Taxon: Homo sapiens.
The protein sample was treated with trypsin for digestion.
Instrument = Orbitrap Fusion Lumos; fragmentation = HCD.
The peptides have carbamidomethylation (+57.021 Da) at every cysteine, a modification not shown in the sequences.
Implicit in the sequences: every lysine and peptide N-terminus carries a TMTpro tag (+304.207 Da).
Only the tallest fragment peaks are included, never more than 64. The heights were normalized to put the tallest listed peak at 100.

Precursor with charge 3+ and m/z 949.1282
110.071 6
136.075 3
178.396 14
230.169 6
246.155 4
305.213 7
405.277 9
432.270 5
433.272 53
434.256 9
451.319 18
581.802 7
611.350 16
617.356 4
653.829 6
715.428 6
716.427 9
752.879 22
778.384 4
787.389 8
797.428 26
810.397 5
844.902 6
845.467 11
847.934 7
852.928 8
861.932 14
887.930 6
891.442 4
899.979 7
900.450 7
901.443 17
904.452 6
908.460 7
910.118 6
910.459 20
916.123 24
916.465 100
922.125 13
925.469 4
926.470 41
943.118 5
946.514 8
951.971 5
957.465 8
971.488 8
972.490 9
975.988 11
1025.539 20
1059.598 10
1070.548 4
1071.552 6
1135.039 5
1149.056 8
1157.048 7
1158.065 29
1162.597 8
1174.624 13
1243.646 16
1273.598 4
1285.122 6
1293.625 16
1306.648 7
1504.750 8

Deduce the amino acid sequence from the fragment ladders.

The precursor's neutral mass is 2844.363 Da, given m/z 949.1282 and charge 3+.

From a start of water plus a proton (19.018), the y ions read from the C-terminal end:
y1 451.319: +432.301 = K(+304.21)
y2 611.350: +160.031 = C(+57.02)
y3 797.428: +186.078 = W
y4 926.470: +129.042 = E
y5 1025.539: +99.069 = V
y6 1162.597: +137.058 = H
y8 1306.648: +144.051 = a gap, perhaps G + S
y10 1504.750: +198.102 = a gap, perhaps P + T
Interval from the last y ion to the full peptide (MH+): 1340.62 = a stretch that the mass alone does not identify

Beginning at a proton (1.007), read the b ions from the N-terminus:
b1 433.272: +432.265 = Q with the terminal +304.21
b3 617.356: +184.084 = a gap, perhaps P + S
b4 716.427: +99.071 = V
b5 845.467: +129.040 = E
b6 946.514: +101.047 = T
b7 1059.598: +113.084 = L/I
b8 1174.624: +115.026 = D

Across the two ladders, b 1174.624 to the complement of y 1504.750: 167.00 = S(+79.97)

So far the sequence reads Q<gap 184.084>VETLDS(ph)<gap 198.102><gap 144.051>HVEWCK, with masses in place of the unread parts. L is written for L/I.

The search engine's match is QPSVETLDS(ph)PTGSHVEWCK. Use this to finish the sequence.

- PS: calculated 184.085, observed 184.084
- PT: calculated 198.100, observed 198.102
- GS: calculated 144.053, observed 144.051
Calculated mass 2844.365 Da; observed 2844.363 Da.

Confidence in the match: very strong
Labelled peaks: imm(H) = 110.071; cleaved tag = 305.213; a1 = 405.277; b1 = 433.272; y1 = 451.319; y6²⁺ = 581.802; y2 = 611.350; b3 = 617.356; y8²⁺ = 653.829; b4 = 716.427; y10²⁺ = 752.879; y11-H3PO4²⁺ = 787.389; y3 = 797.428; y12-H3PO4²⁺ = 844.902; b5 = 845.467; b14-H3PO4²⁺ = 861.932; y13-H3PO4²⁺ = 901.443; y4-H2O = 908.460; parent-H3PO4³⁺ = 916.465; y4 = 926.470; parent-H2O³⁺ = 943.118; b6 = 946.514; y14-H3PO4²⁺ = 951.971; b16-H3PO4²⁺ = 975.988; y5 = 1025.539; b7 = 1059.598; y18-H3PO4²⁺ = 1158.065; y6 = 1162.597; b8 = 1174.624; b9-H3PO4 = 1243.646; y8 = 1306.648; y10 = 1504.750